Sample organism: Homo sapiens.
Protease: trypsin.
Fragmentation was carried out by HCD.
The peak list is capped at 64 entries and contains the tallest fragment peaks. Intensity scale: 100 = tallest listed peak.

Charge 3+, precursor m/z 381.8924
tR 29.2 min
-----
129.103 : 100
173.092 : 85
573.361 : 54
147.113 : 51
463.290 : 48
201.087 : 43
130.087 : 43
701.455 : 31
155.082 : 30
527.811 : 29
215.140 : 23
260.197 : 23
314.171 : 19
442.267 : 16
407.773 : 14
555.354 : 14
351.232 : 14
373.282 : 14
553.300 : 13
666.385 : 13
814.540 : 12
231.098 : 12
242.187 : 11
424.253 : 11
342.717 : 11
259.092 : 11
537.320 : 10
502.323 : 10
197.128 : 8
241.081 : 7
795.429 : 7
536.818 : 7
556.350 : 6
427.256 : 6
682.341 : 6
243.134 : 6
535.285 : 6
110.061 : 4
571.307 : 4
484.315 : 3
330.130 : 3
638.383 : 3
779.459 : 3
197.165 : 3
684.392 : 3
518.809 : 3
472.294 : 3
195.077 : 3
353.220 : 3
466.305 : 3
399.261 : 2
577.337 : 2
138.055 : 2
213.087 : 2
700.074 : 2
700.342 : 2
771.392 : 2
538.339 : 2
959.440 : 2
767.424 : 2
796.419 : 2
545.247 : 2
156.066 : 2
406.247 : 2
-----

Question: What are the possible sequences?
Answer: AEELKAELLK - high

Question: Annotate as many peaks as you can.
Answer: 129.103 y1-H2O, 130.087 y1-NH3, 147.113 y1, 173.092 a2, 201.087 b2, 215.140 internal EL-CO, 231.098 internal EE-CO, 241.081 internal EE-H2O, 242.187 y2-H2O, 243.134 internal EL, 259.092 internal EE, 260.197 y2, 314.171 internal AEL, 330.130 b3, 342.717 y6-NH3++, 351.232 y6++, 373.282 y3, 399.261 y7-NH3++, 407.773 y7++, 427.256 internal AELL, 442.267 internal ELKA, 463.290 y8-H2O++, 472.294 y8++, 484.315 y4-H2O, 502.323 y4, 527.811 y9-H2O++, 536.818 y9++, 553.300 b5-H2O, 555.354 y5-H2O, 571.307 b5, 573.361 y5, 701.455 y6, 771.392 b7, 814.540 y7

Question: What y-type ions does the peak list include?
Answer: y1, y2, y3, y4, y5, y6, y7, y8 and y9.

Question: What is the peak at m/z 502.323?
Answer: Assignment for m/z 502.323: y4, i.e. the last 4 residues (ELLK), charge 1+.

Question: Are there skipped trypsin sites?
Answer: Yes: after K5 (1 in all).